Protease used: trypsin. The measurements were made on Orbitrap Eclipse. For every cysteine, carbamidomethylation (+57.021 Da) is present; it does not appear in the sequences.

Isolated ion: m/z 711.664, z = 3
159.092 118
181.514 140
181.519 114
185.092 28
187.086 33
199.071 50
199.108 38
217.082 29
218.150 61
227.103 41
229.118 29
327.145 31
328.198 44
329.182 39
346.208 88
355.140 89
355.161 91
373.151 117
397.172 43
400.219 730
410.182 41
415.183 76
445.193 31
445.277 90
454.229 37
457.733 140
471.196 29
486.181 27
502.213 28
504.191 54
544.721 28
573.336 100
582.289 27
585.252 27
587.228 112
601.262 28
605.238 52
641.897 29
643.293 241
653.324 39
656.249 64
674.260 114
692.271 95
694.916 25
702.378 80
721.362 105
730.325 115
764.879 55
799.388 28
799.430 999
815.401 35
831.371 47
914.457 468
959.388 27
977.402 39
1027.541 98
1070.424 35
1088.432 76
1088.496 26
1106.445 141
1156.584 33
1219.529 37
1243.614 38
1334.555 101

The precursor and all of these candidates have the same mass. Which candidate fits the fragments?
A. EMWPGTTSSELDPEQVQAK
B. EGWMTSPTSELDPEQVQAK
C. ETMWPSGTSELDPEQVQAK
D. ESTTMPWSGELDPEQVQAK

B fits best. Match counts for b and y ions: 16 for A, 23 for B, 16 for C and 16 for D.

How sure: very strong
Peak labels: immonium W at 159.092 | internal SP at 185.092 | internal SE-18 at 199.071 | internal PT at 199.108 | internal SE at 217.082 | y2 at 218.150 | internal PE at 227.103 | internal LD at 229.118 | y3-18 at 328.198 | y3-17 at 329.182 | y3 at 346.208 | b3-18 at 355.140 | internal PEQ at 355.161 | b3 at 373.151 | y7(2+) at 400.219 | internal PTSE at 415.183 | internal SELD at 445.193 | y4 at 445.277 | internal PEQV at 454.229 | y8(2+) at 457.733 | b4-18 at 486.181 | b4 at 504.191 | y5 at 573.336 | internal PEQVQ at 582.289 | b5-18 at 587.228 | b5 at 605.238 | internal PTSELD at 643.293 | internal PEQVQA at 653.324 | b6-18 at 674.260 | b6 at 692.271 | y6 at 702.378 | y13(2+) at 721.362 | y14(2+) at 764.879 | y7 at 799.430 | y15(2+) at 815.401 | y8 at 914.457 | b9-18 at 959.388 | b9 at 977.402 | y9 at 1027.541 | b10-18 at 1088.432 | b10 at 1106.445 | y10 at 1156.584 | b11 at 1219.529 | y11 at 1243.614 | b12 at 1334.555